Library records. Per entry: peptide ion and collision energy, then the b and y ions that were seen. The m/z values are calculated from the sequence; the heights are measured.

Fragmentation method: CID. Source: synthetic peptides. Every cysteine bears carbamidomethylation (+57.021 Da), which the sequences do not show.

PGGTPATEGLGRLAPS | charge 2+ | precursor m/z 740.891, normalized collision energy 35
212.103 4 b(3)
274.140 12 y(3)
313.151 58 b(4)
385.730 4 y(8)++
387.224 4 y(4)
410.203 8 b(5)
481.241 19 b(6)
536.293 8 y(11)++
543.325 19 y(5)
547.783 54 b(12)++
582.288 35 b(7)
584.820 27 y(12)++
600.346 73 y(6)
604.325 73 b(13)++
635.344 19 y(13)++
639.844 73 b(14)++
663.854 27 y(14)++
688.370 69 b(15)++
692.365 38 y(15)++
711.331 92 b(8)
713.430 65 y(7)
768.352 8 b(9)
770.452 73 y(8)
881.436 23 b(10)
899.495 54 y(9)
938.458 8 b(11)
1000.542 31 y(10)
1071.579 12 y(11)
1094.559 15 b(12)
1168.632 100 y(12)
1207.643 12 b(13)
1278.680 46 b(14)
1326.701 19 y(14)

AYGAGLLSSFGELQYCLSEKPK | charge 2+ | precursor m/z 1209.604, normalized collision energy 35
372.261 8 y(3)
420.188 2 b(5)
501.303 7 y(4)
533.272 11 b(6)
588.335 19 y(5)
646.356 12 b(7)
697.853 4 y(11)++
701.419 14 y(6)
726.364 2 y(12)++
733.388 11 b(8)
799.898 6 y(13)++
820.420 6 b(9)
843.414 10 y(14)++
861.450 39 y(7)
886.930 12 y(15)++
943.472 29 y(16)++
967.488 10 b(10)
1000.014 10 y(17)++
1024.513 67 y(8)
1028.525 39 y(18)++
1064.043 19 y(19)++
1088.025 2 b(20)++
1092.554 67 y(20)++
1136.551 28 b(21)++
1152.572 59 y(9)
1153.552 46 b(12)
1174.086 22 y(21)++
1265.656 55 y(10)
1266.636 52 b(13)
1394.698 40 y(11)
1451.720 92 y(12)
1557.758 11 b(15)
1598.788 52 y(13)
1685.820 60 y(14)
1717.789 5 b(16)
1772.852 100 y(15)
1830.873 11 b(17)
1885.936 35 y(16)
1917.905 4 b(18)
1999.021 2 y(17)

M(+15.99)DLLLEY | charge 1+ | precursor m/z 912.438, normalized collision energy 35
263.070 2 b(2)
311.124 1 y(2)
376.154 17 b(3)
489.238 21 b(4)
537.292 4 y(4)
602.322 38 b(5)
650.376 3 y(5)
731.364 100 b(6)
765.403 1 y(6)

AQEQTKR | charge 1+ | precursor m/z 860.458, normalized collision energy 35
303.214 5 y(2)
329.146 4 b(3)
404.262 9 y(3)
457.204 8 b(4)
532.320 100 y(4)
558.252 15 b(5)
661.363 15 y(5)
686.347 13 b(6)
789.421 8 y(6)

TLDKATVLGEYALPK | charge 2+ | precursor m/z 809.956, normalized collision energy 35
244.166 23 y(2)
330.166 4 b(3)
357.250 12 y(3)
421.753 2 b(8)++
428.287 6 y(4)
450.263 2 b(9)++
458.261 11 b(4)
495.287 1 y(9)++
514.785 1 b(10)++
529.298 30 b(5)
581.329 4 y(11)++
591.350 21 y(5)
596.316 2 b(11)++
630.346 16 b(6)
631.835 4 b(12)++
645.377 26 y(12)++
688.377 2 b(13)++
702.890 44 y(13)++
720.393 14 y(6)
729.414 44 b(7)
736.903 4 b(14)++
759.432 3 y(14)++
777.414 100 y(7)
842.498 44 b(8)
890.498 100 y(8)
899.520 7 b(9)
989.567 38 y(9)
1028.562 16 b(10)
1090.614 89 y(10)
1161.651 81 y(11)
1191.626 7 b(11)
1262.663 24 b(12)
1289.746 4 y(12)
1375.747 86 b(13)
1404.773 6 y(13)

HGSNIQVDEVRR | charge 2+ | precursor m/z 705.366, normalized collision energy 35
396.163 5 b(4)
430.288 14 y(3)
509.247 14 b(5)
559.331 79 y(4)
564.810 5 y(9)++
608.326 25 y(10)++
618.310 9 b(11)++
637.305 30 b(6)
674.358 14 y(5)
736.374 9 b(7)
773.426 4 y(6)
851.401 100 b(8)
901.485 4 y(7)
980.443 19 b(9)
1014.569 2 y(8)
1079.512 5 b(10)
1235.613 35 b(11)

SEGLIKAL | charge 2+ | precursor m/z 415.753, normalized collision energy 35
132.102 4 y(1)
203.139 10 y(2)
217.082 51 b(2)
274.103 7 b(3)
279.205 6 y(5)++
331.234 16 y(3)
350.205 2 b(7)++
372.237 2 y(7)++
387.187 24 b(4)
444.318 40 y(4)
500.271 12 b(5)
557.402 5 y(5)
614.424 100 y(6)
628.366 10 b(6)
699.404 15 b(7)

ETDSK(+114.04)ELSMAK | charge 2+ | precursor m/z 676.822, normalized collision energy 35
218.150 17 y(2)
231.098 1 b(2)
275.157 2 y(5)++
346.124 3 b(3)
349.190 33 y(3)
433.157 1 b(4)
436.222 100 y(4)
459.214 2 b(7)++
460.747 9 y(7)++
504.263 86 y(8)++
549.307 51 y(5)
561.777 55 y(9)++
603.769 9 b(10)++
612.300 23 y(10)++
804.337 6 b(6)
917.421 20 b(7)
920.487 22 y(7)
1004.453 9 b(8)
1007.519 21 y(8)
1122.546 16 y(9)
1135.494 9 b(9)
1206.531 13 b(10)

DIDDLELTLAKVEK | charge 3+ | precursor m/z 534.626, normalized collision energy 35
229.118 6 b(2)
515.811 5 y(9)++
572.256 2 b(5)
629.866 6 y(11)++
687.440 100 y(6)

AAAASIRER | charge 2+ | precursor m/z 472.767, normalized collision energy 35
143.081 13 b(2)
175.119 60 y(1)
214.119 21 b(3)
285.156 8 b(4)
287.177 4 y(4)++
304.162 11 y(2)
321.190 4 b(7)++
330.693 15 y(5)++
366.212 15 y(6)++
372.188 21 b(5)
385.711 8 b(8)++
401.730 30 y(7)++
437.249 26 y(8)++
460.263 100 y(3)
485.272 2 b(6)
573.347 11 y(4)
641.373 13 b(7)
660.379 13 y(5)
731.416 8 y(6)
770.416 53 b(8)
802.453 4 y(7)

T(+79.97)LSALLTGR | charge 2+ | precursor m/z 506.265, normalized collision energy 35
175.119 5 y(1)
232.140 24 y(2)
280.182 1 y(5)++
295.105 38 b(2)
333.188 68 y(3)
359.216 3 y(7)++
382.137 25 b(3)
415.758 3 y(8)++
446.272 100 y(4)
453.174 13 b(4)
559.356 36 y(5)
566.259 55 b(5)
630.393 54 y(6)
679.343 15 b(6)
717.425 63 y(7)
780.390 9 b(7)
837.412 2 b(8)

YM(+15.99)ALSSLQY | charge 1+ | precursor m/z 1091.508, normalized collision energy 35
310.140 1 y(2)
311.106 3 b(2)
382.143 14 b(3)
423.224 2 y(3)
495.227 19 b(4)
510.256 3 y(4)
582.259 18 b(5)
597.288 13 y(5)
669.291 18 b(6)
710.372 14 y(6)
781.409 21 y(7)
782.375 60 b(7)
910.434 100 b(8)
928.444 3 y(8)

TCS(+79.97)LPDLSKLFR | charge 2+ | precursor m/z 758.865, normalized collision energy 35
262.086 14 b(2)
322.187 7 y(2)
382.245 2 y(6)++
429.084 8 b(3)
435.271 12 y(3)
439.758 3 y(7)++
488.285 9 y(8)++
541.733 6 b(9)++
542.168 5 b(4)
544.827 55 y(9)++
563.366 16 y(4)
598.275 2 b(10)++
628.326 59 y(10)++
639.221 4 b(5)
650.398 24 y(5)
671.809 6 b(11)++
708.341 14 y(11)++
763.482 14 y(6)
867.332 3 b(7)
878.509 14 y(7)
954.364 3 b(8)
975.562 100 y(8)
1082.459 5 b(9)
1088.646 27 y(9)
1195.543 2 b(10)
1255.645 6 y(10)
1342.611 6 b(11)